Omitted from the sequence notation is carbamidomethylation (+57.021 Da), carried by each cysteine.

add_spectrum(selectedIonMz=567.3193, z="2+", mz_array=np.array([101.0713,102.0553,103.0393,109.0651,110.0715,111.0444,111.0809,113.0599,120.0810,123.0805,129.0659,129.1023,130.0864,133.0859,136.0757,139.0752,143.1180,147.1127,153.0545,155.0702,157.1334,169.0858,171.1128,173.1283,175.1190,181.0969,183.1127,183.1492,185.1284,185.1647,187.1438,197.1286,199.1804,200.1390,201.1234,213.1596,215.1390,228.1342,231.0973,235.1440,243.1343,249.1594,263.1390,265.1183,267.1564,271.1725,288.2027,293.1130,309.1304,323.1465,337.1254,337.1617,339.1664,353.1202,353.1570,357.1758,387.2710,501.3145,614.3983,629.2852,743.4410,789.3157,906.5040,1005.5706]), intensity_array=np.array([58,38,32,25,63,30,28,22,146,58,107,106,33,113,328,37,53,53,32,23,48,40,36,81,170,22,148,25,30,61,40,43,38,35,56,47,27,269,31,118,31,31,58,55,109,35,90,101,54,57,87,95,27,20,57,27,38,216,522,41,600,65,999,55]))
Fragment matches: 101.07 -> a2+ | 102.06 -> immonium E | 129.07 -> b2+ | 136.08 -> immonium Y | 143.12 -> internal AV-CO | 171.11 -> internal AV | 175.12 -> y1+ | 185.16 -> internal VL-CO | 200.14 -> a3+ | 213.16 -> internal VL | 215.14 -> internal EI-CO | 228.13 -> b3+ | 235.14 -> internal VY-CO | 243.13 -> internal EI | 263.14 -> internal VY | 265.12 -> internal YE-CO | 288.20 -> y2+ | 293.11 -> internal YE | 339.17 -> internal EIN-H2O | 357.18 -> internal EIN | 387.27 -> y3+ | 501.31 -> y4+ | 614.40 -> y5+ | 743.44 -> y6+ | 906.50 -> y7+ | 1005.57 -> y8+
Putative peptide: GAVYEINVLR - 0.99
Modified residues: none
Monoisotopic mass: 1132.6241 Da
Matched intensity: 67%
Bonds covered: 8 of 9
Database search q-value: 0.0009
From protein: CUGBP Elav-like family member 1 (CELF1, Q92879)
Protein positions: 40-49
Taxon: Homo sapiens
Residues the ladder does not order: G1-A2

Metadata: Sample origin: Homo sapiens. Sample conditions: strain: U2OS; material: cell lysate pull-down (bound fraction); extract: nanotrap immunoprecipitation. Protease used: trypsin. These spectra were measured on Q Exactive HF. These are deconvoluted peaks, so an ion of higher charge, the precursor included, can appear at its 1+ m/z.